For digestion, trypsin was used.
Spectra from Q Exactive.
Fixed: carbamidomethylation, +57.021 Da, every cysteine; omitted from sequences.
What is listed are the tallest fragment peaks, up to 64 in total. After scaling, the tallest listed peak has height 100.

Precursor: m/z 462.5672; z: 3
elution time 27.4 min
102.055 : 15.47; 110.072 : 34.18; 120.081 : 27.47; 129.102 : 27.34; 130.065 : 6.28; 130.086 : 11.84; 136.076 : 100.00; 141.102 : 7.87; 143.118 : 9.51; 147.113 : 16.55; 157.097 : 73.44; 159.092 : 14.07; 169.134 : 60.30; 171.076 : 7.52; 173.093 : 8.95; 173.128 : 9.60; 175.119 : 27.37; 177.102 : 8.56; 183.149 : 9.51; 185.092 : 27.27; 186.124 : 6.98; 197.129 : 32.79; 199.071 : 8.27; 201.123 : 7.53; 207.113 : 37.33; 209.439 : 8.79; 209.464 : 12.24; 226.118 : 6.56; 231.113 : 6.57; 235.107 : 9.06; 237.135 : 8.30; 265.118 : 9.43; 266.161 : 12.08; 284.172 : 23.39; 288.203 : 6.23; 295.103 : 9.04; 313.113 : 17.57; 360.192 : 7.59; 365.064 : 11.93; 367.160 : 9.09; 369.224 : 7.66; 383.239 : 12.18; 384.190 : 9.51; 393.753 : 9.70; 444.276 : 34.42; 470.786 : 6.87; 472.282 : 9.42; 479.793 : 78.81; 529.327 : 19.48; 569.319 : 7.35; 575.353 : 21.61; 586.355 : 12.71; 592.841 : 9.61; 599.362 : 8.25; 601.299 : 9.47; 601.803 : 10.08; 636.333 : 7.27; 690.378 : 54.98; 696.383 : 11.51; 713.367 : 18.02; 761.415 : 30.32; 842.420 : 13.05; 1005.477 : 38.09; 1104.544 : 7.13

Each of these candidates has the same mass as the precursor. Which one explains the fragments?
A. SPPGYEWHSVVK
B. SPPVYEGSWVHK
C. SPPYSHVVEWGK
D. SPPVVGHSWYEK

B, namely SPPVYEGSWVHK. Matched b and y fragment ions: 5 for A, 10 for B, 4 for C and 5 for D.

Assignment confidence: 99%
Explained peaks:
102.055 → immonium E
110.072 → immonium H
129.102 → y1-H2O
130.086 → y1-NH3
136.076 → immonium Y
147.113 → y1
157.097 → a2
159.092 → immonium W
185.092 → b2
266.161 → y2-H2O
284.172 → y2
360.192 → int. PVY
383.239 → y3
569.319 → y4
601.299 → y10++
601.803 → y10++ iso1
713.367 → y6
842.420 → y7
1005.477 → y8
1104.544 → y9